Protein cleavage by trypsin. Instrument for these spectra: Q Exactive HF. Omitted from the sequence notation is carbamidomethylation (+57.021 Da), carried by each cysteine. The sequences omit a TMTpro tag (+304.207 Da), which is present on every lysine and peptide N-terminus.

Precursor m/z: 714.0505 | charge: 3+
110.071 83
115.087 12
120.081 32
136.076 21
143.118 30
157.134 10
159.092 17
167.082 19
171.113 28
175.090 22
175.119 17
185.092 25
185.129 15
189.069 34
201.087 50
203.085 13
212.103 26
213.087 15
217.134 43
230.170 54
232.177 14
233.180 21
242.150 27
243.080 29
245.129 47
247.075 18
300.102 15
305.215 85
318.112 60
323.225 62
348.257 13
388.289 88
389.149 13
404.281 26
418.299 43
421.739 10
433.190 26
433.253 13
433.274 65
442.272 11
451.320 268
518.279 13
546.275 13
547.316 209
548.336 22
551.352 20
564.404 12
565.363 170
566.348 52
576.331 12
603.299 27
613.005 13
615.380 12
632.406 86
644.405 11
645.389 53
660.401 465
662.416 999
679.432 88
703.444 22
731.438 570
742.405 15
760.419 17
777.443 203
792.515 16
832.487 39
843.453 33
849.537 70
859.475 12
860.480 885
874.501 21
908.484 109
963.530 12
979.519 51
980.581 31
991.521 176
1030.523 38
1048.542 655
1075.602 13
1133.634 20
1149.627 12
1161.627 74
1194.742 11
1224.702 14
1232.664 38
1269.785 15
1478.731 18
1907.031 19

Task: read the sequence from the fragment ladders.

The precursor's neutral mass is 2139.130 Da, given m/z 714.0505 and charge 3+.

y ladder from the C-terminus, baseline water + proton = 19.018:
y1 451.320: +432.302 = K(+304.21)
y2 565.363: +114.043 = N
y3 662.416: +97.053 = P
y4 777.443: +115.027 = D
y5 908.484: +131.041 = M
y6 979.519: +71.035 = A
y8 1149.627: +170.108 = possibly A + V, or G + L/I
Last y ion to MH+: 990.51 = a stretch that the mass alone does not identify

Here is the b series, read from the N-terminus and starting from a proton (1.007):
b1 433.274: +432.267 = Q with the terminal +304.21
b2 547.316: +114.042 = N
b3 660.401: +113.085 = L/I
b4 731.438: +71.037 = A
b5 860.480: +129.042 = E
b6 991.521: +131.041 = M
b7 1048.542: +57.021 = G
b8 1161.627: +113.085 = L/I
b9 1232.664: +71.037 = A
b11 1478.731: +246.067 = possibly D + M
Last b ion to whole peptide (MH+, less water): 643.40 = a stretch that the mass alone does not identify

matched_peptide = QNLAEMGLAMDPNK; calculated_mass = 2139.131 Da. The mass differences alone cannot distinguish L from I.

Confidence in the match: secure, 99%
What each peak is:
451.32 y1
565.36 y2
662.42 y3
777.44 y4
908.48 y5
979.52 y6
1149.63 y8
433.27 b1
547.32 b2
660.40 b3
731.44 b4
860.48 b5
991.52 b6
1048.54 b7
1161.63 b8
1232.66 b9
1478.73 b11
548.34 y2-NH3
644.41 y3-H2O
645.39 y3-NH3
760.42 y4-NH3
843.45 b5-NH3
1030.52 b7-H2O
632.41 a3
703.44 a4
832.49 a5
963.53 a6
1133.63 a8
143.12 int GL-CO
157.13 int LA-CO
171.11 int GL
175.09 int AM-CO
185.09 int DP-CO
185.13 int LA
189.07 int MG
201.09 int AE
203.09 int AM
212.10 int PN
213.09 int DP
242.15 int GLA
247.08 int MD
300.10 int EMG-H2O
318.11 int EMG
389.15 int AEMG
305.22 tag ion